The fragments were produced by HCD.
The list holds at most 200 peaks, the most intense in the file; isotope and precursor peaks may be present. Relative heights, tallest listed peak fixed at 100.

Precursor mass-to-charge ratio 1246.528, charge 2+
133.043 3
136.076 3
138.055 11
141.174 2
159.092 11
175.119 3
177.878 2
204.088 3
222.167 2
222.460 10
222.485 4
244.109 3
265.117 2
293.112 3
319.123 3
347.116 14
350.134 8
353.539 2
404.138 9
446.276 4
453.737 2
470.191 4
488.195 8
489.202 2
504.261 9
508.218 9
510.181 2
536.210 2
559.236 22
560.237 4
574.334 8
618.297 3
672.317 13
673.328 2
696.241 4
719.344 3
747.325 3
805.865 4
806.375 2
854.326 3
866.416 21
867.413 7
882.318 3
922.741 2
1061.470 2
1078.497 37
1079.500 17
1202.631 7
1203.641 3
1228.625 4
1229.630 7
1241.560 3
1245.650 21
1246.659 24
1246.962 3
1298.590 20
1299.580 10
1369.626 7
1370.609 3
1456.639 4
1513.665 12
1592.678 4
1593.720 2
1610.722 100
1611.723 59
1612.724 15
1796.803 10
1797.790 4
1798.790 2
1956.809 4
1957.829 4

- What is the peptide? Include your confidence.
  1) YEGWC[+57.0215]WPGSAGYPDFTNPTMR (confidence 99%)

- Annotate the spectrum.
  {"133.043": "immonium C(cam)", "136.076": "immonium Y", "159.092": "immonium W", "175.119": "y1", "244.109": "internal GW", "265.117": "a2", "293.112": "b2", "319.123": "internal WC[+57.0215]-CO", "347.116": "internal WC[+57.0215]", "350.134": "b3", "404.138": "internal GWC[+57.0215]", "504.261": "y4", "508.218": "a4", "536.210": "b4", "618.297": "y5", "696.241": "b5", "719.344": "y6", "805.865": "y15++", "854.326": "a6", "866.416": "y7", "867.413": "y7 isotope", "882.318": "b6", "1061.470": "y9-NH3", "1078.497": "y9", "1079.500": "y9 isotope", "1241.560": "y10", "1298.590": "y11", "1369.626": "y12", "1456.639": "y13", "1513.665": "y14", "1593.720": "y15-NH3", "1610.722": "y15", "1611.723": "y15 isotope", "1612.724": "y15 2nd isotope", "1796.803": "y16", "1956.809": "y17"}

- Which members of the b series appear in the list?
  b2, b3, b4, b5 and b6.

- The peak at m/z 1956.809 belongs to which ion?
  The ion y17 gives the peak at m/z 1956.809; it corresponds to the last 17 residues (CWPGSAGYPDFTNPTMR), charge 1+.